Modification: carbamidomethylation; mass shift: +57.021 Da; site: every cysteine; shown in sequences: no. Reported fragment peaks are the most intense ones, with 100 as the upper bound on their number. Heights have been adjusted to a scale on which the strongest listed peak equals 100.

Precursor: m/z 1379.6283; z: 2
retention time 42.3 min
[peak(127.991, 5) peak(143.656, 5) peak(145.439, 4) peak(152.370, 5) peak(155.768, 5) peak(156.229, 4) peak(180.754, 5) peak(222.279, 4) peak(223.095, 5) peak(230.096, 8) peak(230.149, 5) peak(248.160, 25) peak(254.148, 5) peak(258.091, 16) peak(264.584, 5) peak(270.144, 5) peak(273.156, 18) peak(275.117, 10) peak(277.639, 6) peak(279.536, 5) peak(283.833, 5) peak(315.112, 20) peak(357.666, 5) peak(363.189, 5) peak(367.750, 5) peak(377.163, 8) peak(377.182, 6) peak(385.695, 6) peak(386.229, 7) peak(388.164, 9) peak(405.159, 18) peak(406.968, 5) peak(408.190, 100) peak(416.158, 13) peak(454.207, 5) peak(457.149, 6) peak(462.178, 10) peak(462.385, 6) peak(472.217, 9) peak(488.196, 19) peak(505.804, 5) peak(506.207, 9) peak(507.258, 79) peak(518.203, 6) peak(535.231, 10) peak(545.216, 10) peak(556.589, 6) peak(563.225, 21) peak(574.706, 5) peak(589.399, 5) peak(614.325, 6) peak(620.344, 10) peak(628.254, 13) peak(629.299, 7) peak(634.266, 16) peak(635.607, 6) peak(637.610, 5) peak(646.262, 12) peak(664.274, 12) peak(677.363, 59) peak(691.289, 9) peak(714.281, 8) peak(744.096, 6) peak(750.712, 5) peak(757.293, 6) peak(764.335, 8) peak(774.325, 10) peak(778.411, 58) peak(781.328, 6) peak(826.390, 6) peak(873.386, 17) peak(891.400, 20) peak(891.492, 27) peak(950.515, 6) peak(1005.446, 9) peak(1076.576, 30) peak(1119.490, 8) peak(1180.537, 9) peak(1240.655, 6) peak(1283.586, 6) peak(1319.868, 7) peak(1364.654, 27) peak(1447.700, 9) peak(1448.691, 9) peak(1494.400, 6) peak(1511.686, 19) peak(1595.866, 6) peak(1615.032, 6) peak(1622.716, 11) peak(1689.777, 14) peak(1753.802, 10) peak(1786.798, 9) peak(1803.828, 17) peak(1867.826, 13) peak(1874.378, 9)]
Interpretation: TGPCFTQVNNQM(ox)CQGQLTGIVCTK (very strong)
Elemental formula: C112H184N34O39S4 | Calculated mass: 2757.2343 Da | Precursor mass error: +2.8 ppm | Matched intensity: 64% | Cleavages seen: 16 of 23 | Source protein: Fibrillin-2 (FBN2, P35556) | Protein positions: 213-236 | Stretches of unproven order: T1-C4, Q7-V8, C13-Q14, G15-Q16, T23-K24
Peak assignments:
230.096 → int. PC-CO
230.149 → y2-H2O
248.160 → y2
258.091 → int. PC
315.112 → int. GPC
377.182 → int. FTQ
388.164 → a4
405.159 → int. PCF
408.190 → y3
416.158 → b4
462.178 → int. GPCF
506.207 → int. PCFT
507.258 → y4
535.231 → a5
545.216 → b5-H2O
563.225 → b5
620.344 → y5
634.266 → int. PCFTQ
646.262 → b6-H2O
664.274 → b6
677.363 → y6
774.325 → b7-H2O
778.411 → y7
873.386 → b8-H2O
891.400 → b8
891.492 → y8
1005.446 → b9
1076.576 → y10
1119.490 → b10
1364.654 → y12
1447.700 → y13-CH4SO
1511.686 → y13
1622.716 → y14-NH3
1753.802 → y15
1867.826 → y16

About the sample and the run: Organism of origin: Homo sapiens. Sample conditions: clinical group: histologically normal; time: fetal; material: testis; extract: basic reversed-phase peptide fractionation; method: basic reversed-phase fractionation, LTQ Orbitrap Elite; fraction: 29. Protein digestion was performed with trypsin. Dissociation method: HCD.